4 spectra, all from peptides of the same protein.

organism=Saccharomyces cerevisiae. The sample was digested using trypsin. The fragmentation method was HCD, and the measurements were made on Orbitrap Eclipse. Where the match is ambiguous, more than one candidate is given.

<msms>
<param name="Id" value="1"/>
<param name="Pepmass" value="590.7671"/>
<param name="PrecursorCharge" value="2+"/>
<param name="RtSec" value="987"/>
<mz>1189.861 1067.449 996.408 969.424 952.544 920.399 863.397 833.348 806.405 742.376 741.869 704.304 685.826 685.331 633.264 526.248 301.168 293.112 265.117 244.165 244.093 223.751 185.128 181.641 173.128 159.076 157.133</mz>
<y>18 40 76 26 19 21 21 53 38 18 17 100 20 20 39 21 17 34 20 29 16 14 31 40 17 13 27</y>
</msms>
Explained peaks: 244.165 = y2 +PK, 633.264 = y6, 704.304 = y7 +A, 833.348 = y8 +E, 996.408 = y9 +Y, 1067.449 = y10 +A, 185.128 = b2 +LA, 157.133 = a2, 265.117 = YE-CO internal, 293.112 = YE internal
Candidate sequences:
1) LAYEAC(cam)GGN(deam)PK: very likely, 90%

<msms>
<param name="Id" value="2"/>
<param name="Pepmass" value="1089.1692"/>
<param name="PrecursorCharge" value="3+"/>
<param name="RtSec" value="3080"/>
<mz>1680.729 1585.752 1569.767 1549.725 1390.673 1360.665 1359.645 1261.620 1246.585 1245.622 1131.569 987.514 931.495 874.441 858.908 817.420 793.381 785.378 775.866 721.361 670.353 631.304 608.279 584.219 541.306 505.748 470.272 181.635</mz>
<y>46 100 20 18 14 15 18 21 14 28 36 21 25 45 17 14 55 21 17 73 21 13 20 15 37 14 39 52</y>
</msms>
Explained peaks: 470.272 = y4, 541.306 = y5 +A, 670.353 = y6 +E, 817.420 = y7 +F, 874.441 = y8 +G, 987.514 = y9 +L, 1131.569 = y11 +GS, 1245.622 = y12 +N, 1359.645 = y13 +N, 1585.752 = y15 +PE, 793.381 = y15 2+, 858.908 = y16 2+ +M, 608.279 = b6, 721.361 = b7 +L, 931.495 = b9 +PI, 1261.620 = b12 +SNE, 631.304 = b12 2+, 1549.725 = b14 +QC(cam), 1680.729 = b15 +M
Candidate sequences:
1) ANGDLHLPISNEQC(cam)MPENNGSLGFEAPTPR: near certain, 99%

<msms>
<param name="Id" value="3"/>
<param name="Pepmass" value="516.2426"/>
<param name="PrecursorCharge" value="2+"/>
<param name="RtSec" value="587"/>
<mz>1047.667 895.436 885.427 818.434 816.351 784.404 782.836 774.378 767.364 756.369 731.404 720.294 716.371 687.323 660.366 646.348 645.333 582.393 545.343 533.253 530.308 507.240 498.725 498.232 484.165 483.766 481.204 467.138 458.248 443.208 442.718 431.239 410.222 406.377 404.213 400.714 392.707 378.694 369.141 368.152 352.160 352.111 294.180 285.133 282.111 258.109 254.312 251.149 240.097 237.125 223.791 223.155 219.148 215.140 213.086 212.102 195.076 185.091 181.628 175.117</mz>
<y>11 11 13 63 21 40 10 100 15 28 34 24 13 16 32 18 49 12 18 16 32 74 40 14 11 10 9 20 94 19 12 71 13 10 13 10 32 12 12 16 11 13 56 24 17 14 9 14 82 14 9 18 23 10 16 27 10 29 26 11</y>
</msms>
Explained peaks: 294.180 = y2 +FK, 431.239 = y3 +H, 530.308 = y4 +V, 645.333 = y5 +D, 774.378 = y6 +E, 258.109 = b2 +EQ, 756.369 = y6-H2O, 442.718 = y7-H2O 2+, 443.208 = y7-NH3 2+, 240.097 = b2-H2O, 369.141 = b3-H2O, 484.165 = b4-H2O, 720.294 = b6-H2O, 507.240 = precursor-H2O 2+, 285.133 = HF internal, 352.160 = DVH internal, 481.204 = EDVH internal
Candidate sequences:
1) EQEDVHFK: near certain, 99%

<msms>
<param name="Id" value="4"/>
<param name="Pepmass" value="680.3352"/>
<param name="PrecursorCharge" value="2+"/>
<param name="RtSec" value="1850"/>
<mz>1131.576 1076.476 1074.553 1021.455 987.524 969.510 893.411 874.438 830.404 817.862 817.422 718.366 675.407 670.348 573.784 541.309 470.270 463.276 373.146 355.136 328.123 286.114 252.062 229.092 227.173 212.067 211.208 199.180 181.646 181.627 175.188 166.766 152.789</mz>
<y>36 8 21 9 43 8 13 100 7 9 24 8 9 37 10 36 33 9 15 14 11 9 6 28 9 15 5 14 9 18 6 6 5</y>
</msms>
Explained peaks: 470.270 = y4, 541.309 = y5 +A, 670.348 = y6 +E, 817.422 = y7 +F, 874.438 = y8 +G, 987.524 = y9 +L, 1074.553 = y10 +S, 1131.576 = y11 +G, 229.092 = b2 +NN, 286.114 = b3 +G, 373.146 = b4 +S, 969.510 = y9-H2O, 212.067 = b2-NH3, 355.136 = b4-H2O
Candidate sequences:
1) NNGSLGFEAPTPR: near certain, 99%

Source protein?
Calcium channel YVC1 (YVC1, Q12324).

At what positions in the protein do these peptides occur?
ANGDLHLPISNEQCMPENNGSLGFEAPTPR (4-33), NNGSLGFEAPTPR (21-33), LAYEACGGNPK (74-84), EQEDVHFK (605-612).

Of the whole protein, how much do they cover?
7%, that is 49 of 675 residues.